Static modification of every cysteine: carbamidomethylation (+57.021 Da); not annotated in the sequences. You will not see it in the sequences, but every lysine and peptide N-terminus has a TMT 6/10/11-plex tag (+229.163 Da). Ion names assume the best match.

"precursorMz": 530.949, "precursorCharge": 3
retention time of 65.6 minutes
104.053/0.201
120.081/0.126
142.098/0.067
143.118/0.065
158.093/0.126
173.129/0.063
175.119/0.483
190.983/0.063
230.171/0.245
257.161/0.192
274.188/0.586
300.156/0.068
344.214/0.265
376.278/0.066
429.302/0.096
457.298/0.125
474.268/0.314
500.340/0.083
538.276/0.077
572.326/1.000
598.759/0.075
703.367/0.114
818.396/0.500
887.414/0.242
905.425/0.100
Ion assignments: 175.12 = y1 +R, 274.19 = y2 +V, 474.27 = y4 +AE, 344.21 = b1 +N, 457.30 = b2 +L, 572.33 = b3 +D, 703.37 = b4 +M, 818.40 = b5 +D, 905.43 = b6 +S, 158.09 = y1-NH3, 257.16 = y2-NH3, 887.41 = b6-H2O, 429.30 = a2, 300.16 = internal VAE, 104.05 = immonium M, 230.17 = intact tag
Potential peptides: {"NLDMDSIVAEVR": "near certain"}
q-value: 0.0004 | Protein: Keratin 4 (krt4, F1QK60) | Measured neutral mass: 1589.825 Da | Residues the ladder does not order: I7-V8, A9-E10

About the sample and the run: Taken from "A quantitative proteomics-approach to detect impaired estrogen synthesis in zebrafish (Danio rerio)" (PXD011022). Source species: Danio rerio. Sample conditions: material: testis; time: 21 days exposure. For digestion, trypsin was used. The mass spectrometer used for acquisition was Q Exactive.